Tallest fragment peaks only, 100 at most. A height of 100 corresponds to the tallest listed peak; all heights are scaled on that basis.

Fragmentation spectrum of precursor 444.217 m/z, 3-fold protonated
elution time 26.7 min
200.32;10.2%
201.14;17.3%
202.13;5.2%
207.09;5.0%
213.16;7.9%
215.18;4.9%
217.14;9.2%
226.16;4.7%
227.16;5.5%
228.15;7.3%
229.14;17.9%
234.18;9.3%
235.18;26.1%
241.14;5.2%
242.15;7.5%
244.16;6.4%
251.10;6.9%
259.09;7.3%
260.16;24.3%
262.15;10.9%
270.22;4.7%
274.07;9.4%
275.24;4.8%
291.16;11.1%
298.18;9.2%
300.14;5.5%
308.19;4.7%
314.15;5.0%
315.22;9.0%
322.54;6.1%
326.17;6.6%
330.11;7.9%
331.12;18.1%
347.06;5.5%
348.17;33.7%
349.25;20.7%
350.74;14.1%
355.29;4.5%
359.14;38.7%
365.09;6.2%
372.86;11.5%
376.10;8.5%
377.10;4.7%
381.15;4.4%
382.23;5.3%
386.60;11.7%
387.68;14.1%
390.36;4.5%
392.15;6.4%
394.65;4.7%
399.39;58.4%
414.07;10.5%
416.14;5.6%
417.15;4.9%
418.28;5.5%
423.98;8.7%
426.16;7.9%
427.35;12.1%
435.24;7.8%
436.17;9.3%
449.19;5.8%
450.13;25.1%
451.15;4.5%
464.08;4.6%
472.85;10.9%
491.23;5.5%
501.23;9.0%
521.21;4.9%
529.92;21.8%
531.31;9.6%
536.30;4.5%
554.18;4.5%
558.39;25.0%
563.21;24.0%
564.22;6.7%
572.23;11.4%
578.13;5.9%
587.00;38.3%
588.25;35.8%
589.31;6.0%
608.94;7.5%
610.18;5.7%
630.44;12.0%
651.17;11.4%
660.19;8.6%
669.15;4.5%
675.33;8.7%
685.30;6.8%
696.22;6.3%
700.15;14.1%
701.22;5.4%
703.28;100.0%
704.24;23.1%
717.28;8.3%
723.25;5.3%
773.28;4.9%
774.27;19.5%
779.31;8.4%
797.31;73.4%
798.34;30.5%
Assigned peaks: 262.15 [y_2]; 450.13 [y_4]; 563.21 [y_5]; 700.15 [y_6]; 350.74 [y_6²⁺]; 797.31 [y_7]; 399.39 [y_7²⁺]; 472.85 [y_8²⁺]; 501.23 [y_9²⁺]; 529.92 [y_10²⁺]; 558.39 [y_11²⁺]; 587.00 [y_12²⁺]; 630.44 [y_13²⁺]; 330.11 [b_5]; 331.12 [y_3-H2O]; 451.15 [y_4 M+1]; 564.22 [y_5 M+1]; 701.22 [y_6 M+1]; 798.34 [y_7 M+1]
Candidate: ASGGGGFPHLTSDK - almost certain, 99%
PTMs: none; Calculated monoisotopic mass: 1329.6313 Da; Bonds covered: 11 of 13; Protein: Trifunctional nucleotide phosphoesterase protein YfkN (yfkN, O34313); Taxon: Bacillus subtilis; Neutral mass: 1329.629 Da; Order not shown by the fragments: T11-S12, D13-K14

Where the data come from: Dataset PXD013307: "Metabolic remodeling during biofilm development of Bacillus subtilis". Taxonomy: Bacillus subtilis subsp. subtilis NCIB 3610 = ATCC 6051 = DSM 10. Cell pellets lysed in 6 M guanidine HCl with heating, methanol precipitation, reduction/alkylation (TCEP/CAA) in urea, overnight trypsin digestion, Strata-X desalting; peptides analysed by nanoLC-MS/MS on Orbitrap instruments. Sample conditions: strain: NCIB 3610; material: pellicle biofilm cells; time: 28 h. Cleavage enzyme: trypsin. How were the ions fragmented? By HCD. Fragment masses are of low resolution, good to about 0.5 m/z.